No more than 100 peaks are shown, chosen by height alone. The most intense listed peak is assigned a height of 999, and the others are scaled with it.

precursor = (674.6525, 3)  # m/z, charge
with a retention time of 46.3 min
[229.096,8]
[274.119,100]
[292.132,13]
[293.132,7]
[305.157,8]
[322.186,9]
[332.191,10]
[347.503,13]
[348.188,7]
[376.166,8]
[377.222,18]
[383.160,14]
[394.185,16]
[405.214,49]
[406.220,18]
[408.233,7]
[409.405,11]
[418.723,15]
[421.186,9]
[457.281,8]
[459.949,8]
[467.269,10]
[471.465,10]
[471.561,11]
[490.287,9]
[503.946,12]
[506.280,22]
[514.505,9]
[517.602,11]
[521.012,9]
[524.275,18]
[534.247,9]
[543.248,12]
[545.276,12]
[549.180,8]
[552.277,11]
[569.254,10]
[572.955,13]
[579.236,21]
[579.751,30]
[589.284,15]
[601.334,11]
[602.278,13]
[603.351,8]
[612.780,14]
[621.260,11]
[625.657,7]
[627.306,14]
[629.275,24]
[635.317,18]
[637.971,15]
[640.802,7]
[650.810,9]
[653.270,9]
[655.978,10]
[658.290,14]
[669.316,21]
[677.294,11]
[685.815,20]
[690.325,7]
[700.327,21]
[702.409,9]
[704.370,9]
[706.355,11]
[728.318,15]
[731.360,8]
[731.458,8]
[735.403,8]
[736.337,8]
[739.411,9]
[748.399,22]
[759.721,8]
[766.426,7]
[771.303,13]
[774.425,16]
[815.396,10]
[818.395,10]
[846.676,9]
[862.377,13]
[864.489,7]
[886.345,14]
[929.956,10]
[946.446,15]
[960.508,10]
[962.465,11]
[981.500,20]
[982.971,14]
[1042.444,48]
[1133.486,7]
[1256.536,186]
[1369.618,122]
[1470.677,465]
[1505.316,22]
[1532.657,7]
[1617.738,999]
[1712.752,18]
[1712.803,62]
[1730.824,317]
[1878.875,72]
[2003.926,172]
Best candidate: GSFLFTIVDRDDSC(+57.02)SFR (firm)
Mods: carbamidomethylation on C14; Error: +2.2 ppm; Intensity explained: 70%; Bond coverage: 12 of 16; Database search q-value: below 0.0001; Taxon: Flavobacterium johnsoniae; Measured neutral mass: 2020.936 Da
What each peak is:
274.119 b3-H2O
292.132 b3
305.157 y2-NH3
322.186 y2
377.222 a4
405.214 b4
406.220 b4 isotope
408.233 internal-FLF
552.277 b5
569.254 y4
579.236 y9(2+)
635.317 b6-H2O
748.399 b7-H2O
766.426 b7
771.303 y6
886.345 y7
982.971 y16(2+)
1042.444 y8
1256.536 y10
1369.618 y11
1470.677 y12
1617.738 y13
1712.803 y14-H2O
1730.824 y14

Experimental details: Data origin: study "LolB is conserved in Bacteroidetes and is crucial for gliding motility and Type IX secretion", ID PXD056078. The biological source of the sample is Flavobacterium johnsoniae. The protease used was trypsin. The instrument in this experiment was timsTOF Pro.